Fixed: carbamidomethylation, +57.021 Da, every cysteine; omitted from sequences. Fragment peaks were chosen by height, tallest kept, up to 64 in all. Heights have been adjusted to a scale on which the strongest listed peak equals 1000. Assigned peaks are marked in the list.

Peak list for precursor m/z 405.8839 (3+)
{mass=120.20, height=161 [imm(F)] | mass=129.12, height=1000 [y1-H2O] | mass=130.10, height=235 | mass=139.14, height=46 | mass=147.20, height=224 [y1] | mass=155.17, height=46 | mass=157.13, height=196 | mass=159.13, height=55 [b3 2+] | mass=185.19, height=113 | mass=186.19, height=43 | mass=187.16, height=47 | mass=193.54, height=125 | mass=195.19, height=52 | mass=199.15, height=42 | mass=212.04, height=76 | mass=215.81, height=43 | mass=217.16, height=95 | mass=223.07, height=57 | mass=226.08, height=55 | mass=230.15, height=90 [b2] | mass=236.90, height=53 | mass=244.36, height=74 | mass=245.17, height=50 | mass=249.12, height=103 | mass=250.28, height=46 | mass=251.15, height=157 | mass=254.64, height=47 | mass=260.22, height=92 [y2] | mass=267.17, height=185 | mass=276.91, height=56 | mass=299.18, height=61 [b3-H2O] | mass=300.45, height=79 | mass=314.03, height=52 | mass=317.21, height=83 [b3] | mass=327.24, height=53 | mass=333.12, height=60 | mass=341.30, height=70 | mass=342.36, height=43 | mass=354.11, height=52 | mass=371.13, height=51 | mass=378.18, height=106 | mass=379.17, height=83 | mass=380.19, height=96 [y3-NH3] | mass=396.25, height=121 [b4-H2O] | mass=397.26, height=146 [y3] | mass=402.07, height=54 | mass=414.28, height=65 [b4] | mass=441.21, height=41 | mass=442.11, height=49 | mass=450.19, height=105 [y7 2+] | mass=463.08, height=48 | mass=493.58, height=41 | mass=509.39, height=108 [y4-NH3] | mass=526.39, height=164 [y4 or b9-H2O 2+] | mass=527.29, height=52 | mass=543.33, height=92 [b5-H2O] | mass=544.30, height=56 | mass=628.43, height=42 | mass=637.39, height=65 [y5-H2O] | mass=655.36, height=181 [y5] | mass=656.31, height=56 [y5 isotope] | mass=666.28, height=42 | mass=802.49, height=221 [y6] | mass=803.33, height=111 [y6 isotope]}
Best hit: TKSPFEQ(deam)HIK
Conf.: 99%
Modifications: deamidation on Q7 | Molecular formula: C55H86N14O17 | Theoretical neutral mass: 1214.6295 Da | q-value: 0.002 | From protein: Protein FAM3C (FAM3C, Q92520) | Protein's organism: Homo sapiens | Measured neutral mass: 1214.630 Da

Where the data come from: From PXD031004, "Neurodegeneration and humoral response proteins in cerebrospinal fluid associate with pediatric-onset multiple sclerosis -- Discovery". The sample originates from Homo sapiens. The sample: material: cerebrospinal fluid; time: first demyelinating attack. Digestion: trypsin. Acquired on Orbitrap Fusion. The fragment scans are low resolution (about ±0.5 m/z).